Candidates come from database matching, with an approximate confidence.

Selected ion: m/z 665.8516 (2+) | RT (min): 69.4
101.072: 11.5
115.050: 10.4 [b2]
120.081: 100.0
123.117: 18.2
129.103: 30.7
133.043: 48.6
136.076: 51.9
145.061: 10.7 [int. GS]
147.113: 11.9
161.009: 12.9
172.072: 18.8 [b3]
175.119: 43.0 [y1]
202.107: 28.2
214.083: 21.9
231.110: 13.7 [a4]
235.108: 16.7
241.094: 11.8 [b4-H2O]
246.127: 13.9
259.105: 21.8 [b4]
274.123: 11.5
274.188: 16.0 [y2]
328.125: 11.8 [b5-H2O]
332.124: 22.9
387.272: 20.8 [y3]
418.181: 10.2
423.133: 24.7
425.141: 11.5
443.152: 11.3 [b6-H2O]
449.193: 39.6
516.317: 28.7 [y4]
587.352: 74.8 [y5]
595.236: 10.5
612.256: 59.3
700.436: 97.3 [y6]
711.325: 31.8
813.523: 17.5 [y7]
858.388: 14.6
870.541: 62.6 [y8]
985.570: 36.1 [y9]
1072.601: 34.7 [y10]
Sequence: GGGSSDGLLAEIVR
Confidence: near certain
Precursor mass error: -0.1 ppm
Intensity explained: 47%
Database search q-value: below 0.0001
Protein's organism: Ectocarpus siliculosus
Measured neutral mass: 1329.689 Da
Residues the ladder does not order: none

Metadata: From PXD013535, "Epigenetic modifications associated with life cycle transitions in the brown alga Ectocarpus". This one is from Ectocarpus siliculosus. Experimental condition: strain: Ec32; material: histones from isolated nuclei; extract: acid-extracted histones, SDS-PAGE gel band, protease digest. Protein cleavage by trypsin. Spectra were recorded on Q Exactive HF-X using HCD fragmentation.